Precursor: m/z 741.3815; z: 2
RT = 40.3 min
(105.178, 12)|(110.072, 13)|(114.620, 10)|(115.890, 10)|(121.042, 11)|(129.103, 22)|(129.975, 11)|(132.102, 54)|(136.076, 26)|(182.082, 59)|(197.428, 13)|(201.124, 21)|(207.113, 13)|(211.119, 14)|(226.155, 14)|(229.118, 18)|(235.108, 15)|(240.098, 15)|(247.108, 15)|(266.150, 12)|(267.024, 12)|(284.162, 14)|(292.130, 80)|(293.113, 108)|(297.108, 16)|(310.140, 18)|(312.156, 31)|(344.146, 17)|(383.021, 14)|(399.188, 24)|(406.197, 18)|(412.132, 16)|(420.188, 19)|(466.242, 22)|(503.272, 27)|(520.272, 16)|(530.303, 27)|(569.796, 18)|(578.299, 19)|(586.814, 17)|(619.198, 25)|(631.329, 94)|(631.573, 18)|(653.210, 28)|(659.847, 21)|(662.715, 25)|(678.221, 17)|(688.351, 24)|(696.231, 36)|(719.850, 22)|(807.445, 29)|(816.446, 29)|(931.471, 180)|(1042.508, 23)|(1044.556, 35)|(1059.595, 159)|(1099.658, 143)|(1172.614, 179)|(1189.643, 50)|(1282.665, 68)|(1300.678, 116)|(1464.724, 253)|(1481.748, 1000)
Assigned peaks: 182.082 = y1 | 310.140 = y2 | 503.272 = b4 | 631.329 = b5 | 688.351 = b6 | 816.446 = b7 | 931.471 = b8 | 466.242 = b8++ | 1044.556 = b9 | 1172.614 = b10 | 586.814 = b10++ | 1300.678 = b11 | 292.130 = y2-H2O | 293.113 = y2-NH3 | 420.188 = y3-H2O | 211.119 = b2-NH3 | 578.299 = b10-NH3++ | 1282.665 = b11-H2O | 1481.748 = p | 136.076 = imm Y
Peptide matches:
- ARFQQGKDLQQY | confident, 99%
Mods: none | Elemental formula: C65H100N20O20 | Precursor mass error: +4.2 ppm | Explained intensity: 61% | Bonds covered: 8 of 11 | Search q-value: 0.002 | Residues the ladder does not order: A1-Q4

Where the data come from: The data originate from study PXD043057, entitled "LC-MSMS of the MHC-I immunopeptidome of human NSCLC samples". The sample material stems from Homo sapiens. Sample details: material: lung tumor tissue; clinical group: non-small cell lung carcinoma; extract: MHC class I immunoprecipitation (W6/32), eluted peptides. Digestion protocol: none (no protease). Acquired on orbitrap.